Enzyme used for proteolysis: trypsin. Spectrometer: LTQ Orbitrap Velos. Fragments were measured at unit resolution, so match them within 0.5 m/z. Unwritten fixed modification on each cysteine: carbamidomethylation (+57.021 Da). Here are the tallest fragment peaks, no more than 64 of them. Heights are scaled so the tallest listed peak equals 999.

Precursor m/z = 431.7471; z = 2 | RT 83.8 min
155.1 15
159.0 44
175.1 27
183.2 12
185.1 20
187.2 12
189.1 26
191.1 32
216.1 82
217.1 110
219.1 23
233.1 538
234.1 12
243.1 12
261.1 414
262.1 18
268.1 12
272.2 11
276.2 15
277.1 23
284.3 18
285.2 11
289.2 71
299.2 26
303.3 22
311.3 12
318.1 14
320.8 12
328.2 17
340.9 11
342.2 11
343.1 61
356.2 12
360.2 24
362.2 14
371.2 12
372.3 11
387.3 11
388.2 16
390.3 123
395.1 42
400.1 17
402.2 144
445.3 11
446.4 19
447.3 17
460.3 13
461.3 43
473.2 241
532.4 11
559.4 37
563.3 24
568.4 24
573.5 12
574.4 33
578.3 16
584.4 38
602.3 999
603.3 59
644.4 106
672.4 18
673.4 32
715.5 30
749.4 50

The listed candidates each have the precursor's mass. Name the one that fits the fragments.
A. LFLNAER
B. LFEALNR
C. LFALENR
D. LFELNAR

LFEALNR, labeled B. How many b and y ions does each candidate match? 5 for A, 10 for B, 7 for C and 7 for D.

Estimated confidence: 99%
What each peak is:
ion	m/z
y(1)	175.1
a(2)	233.1
b(2)	261.1
y(2)	289.2
b(3)	390.3
y(3)	402.2
b(4)	461.3
y(4)	473.2
b(5)	574.4
y(5)-H2O	584.4
y(5)	602.3
y(5) isotope	603.3
y(6)	749.4